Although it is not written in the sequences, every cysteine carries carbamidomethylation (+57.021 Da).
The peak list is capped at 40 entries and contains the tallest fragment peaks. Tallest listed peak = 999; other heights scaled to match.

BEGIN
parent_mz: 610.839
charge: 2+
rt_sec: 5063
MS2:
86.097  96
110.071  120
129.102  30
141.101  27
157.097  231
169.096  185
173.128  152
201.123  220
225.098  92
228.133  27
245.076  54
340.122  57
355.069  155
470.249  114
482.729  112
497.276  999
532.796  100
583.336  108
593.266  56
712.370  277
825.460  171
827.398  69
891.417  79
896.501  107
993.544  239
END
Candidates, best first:
1) VGAPAIELHTGR (0.99)
Molecular formula: C53H89N17O16
Calculated mass: 1219.6673 Da
Explained intensity: 73%
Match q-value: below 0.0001
Protein: Pyridoxine 5'-phosphate synthase (pdxJ, Q88MY2)
Measured neutral mass: 1219.663 Da
Order not fixed by the main ion series: V1-G2, H9-R12
Peak assignments: [(86.097, "imm(L/I)"), (110.071, "imm(H)"), (129.102, "a2"), (141.101, "int AP-28"), (157.097, "b2"), (169.096, "int AP"), (228.133, "b3"), (470.249, "y4"), (497.276, "y9^2"), (532.796, "y10^2"), (583.336, "y5"), (712.370, "y6"), (825.460, "y7"), (896.501, "y8"), (993.544, "y9")]

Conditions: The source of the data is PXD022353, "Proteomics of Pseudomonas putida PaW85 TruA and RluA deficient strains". The origin of the sample is Pseudomonas putida KT2440. Sample details: strain: PaW85 (KT2440 isogenic); material: whole cells; genotype: truA deletion; medium: M9 glucose + casamino acids; time: mid-log phase. The proteins had been digested by trypsin. MS instrument: LTQ Orbitrap XL.